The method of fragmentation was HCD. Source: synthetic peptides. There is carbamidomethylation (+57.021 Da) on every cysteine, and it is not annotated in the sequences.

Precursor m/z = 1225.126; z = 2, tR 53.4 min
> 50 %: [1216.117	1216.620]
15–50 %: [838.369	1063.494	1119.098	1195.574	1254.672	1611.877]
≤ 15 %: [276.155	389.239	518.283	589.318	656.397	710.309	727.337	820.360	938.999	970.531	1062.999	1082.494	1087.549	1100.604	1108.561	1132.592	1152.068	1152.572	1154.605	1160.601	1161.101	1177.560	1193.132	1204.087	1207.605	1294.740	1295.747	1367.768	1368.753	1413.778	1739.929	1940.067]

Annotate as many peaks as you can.
y2 276.155
y3 389.239
y4 518.283
y5 589.318
b7 710.309
b8-H2O 820.360
b8 838.369
y17^2 938.999
b10 1082.494
b21^2 1087.549
y10 1100.604
b22^2 1152.068
b22^2 iso1 1152.572
y22^2 1160.601
y22^2 iso1 1161.101
b11-H2O 1177.560
b11 1195.574
precursor-H2O^2 1216.117
precursor-NH3^2 1216.620
y12 1254.672
y13 1367.768
y15 1611.877
y16 1739.929

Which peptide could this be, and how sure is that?
1. EGGSLEHQPFLPGPGPFLAELEK [99%]

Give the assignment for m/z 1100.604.
It is y10 at m/z 1100.604: the last 10 residues (PGPFLAELEK), charge 1+.